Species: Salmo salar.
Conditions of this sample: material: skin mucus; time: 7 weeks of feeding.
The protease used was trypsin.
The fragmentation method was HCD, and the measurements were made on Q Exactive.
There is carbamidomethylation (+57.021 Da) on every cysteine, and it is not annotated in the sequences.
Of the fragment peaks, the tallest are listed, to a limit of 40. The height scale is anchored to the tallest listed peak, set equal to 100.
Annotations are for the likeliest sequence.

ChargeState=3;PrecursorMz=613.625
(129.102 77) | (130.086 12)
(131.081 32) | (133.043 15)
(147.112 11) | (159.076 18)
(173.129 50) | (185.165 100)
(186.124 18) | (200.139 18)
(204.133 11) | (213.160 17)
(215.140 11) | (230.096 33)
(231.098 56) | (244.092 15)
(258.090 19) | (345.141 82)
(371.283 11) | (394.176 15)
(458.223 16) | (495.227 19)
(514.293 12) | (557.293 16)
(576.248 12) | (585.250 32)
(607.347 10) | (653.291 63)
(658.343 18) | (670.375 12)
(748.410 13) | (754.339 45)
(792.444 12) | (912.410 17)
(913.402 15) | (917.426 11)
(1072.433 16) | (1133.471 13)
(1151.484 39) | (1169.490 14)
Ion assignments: 147.112: y1, 394.176: y3, 495.227: y4, 653.291: y6, 754.339: y7, 912.410: y9, 1072.433: y10, 1169.490: y11, 585.250: y11^2, 213.160: b2, 557.293: b5, 670.375: b6, 129.102: y1-H2O, 130.086: y1-NH3, 1151.484: y11-H2O, 576.248: y11-H2O^2, 185.165: a2, 131.081: int. GT-CO, 159.076: int. GT, 215.140: int. IT, 230.096: int. PC-CO, 231.098: int. TE, 244.092: int. EN, 258.090: int. PC, 345.141: int. TEN, 458.223: int. ITEN, 133.043: imm C(cam)
Putative peptide: VITENIPCGTTGTTCSK
Certainty: 0.99
Other contenders: none in contention
Formula: C74H127N21O29S2
Monoisotopic mass: 1837.8550 Da
Cleavages seen: 10 of 16
Measured neutral mass: 1837.853 Da